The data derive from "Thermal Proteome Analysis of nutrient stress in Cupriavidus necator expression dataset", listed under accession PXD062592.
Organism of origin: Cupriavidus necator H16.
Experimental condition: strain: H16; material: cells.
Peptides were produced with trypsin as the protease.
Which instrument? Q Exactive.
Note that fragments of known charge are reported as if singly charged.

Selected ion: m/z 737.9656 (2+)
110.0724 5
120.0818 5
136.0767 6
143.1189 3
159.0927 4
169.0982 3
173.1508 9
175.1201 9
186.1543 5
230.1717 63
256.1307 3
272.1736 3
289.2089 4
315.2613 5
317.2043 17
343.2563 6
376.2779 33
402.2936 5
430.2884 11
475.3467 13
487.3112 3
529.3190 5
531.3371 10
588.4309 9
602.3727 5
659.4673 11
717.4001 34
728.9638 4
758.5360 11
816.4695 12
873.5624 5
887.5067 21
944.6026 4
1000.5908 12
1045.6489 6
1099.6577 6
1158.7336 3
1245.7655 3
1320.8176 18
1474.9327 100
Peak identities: 376.2779 y1 +K(+229.16) | 475.3467 y2 +V | 588.4309 y3 +L | 659.4673 y4 +A | 758.5360 y5 +V | 873.5624 y6 +D | 944.6026 y7 +A | 1045.6489 y8 +T | 1158.7336 y9 +L | 317.2043 b1 +(+229.16)-S | 430.2884 b2 +L | 531.3371 b3 +T | 602.3727 b4 +A | 717.4001 b5 +D | 816.4695 b6 +V | 887.5067 b7 +A | 1000.5908 b8 +L | 1099.6577 b9 +V | 289.2089 a1 | 402.2936 a2 | 728.9638 prec-H2O 2+ | 1474.9327 prec | 230.1717 cleaved tag
Assignment: (+229.16)-SLTADVALVK(+229.16) - 99%
Precursor mass error: -0.4 ppm; Share of listed intensity explained: 81%; Backbone bonds with an ion: 9 of 9; Protein's organism: Cupriavidus necator; Precursor neutral mass: 1473.917 Da; Stretches of unproven order: none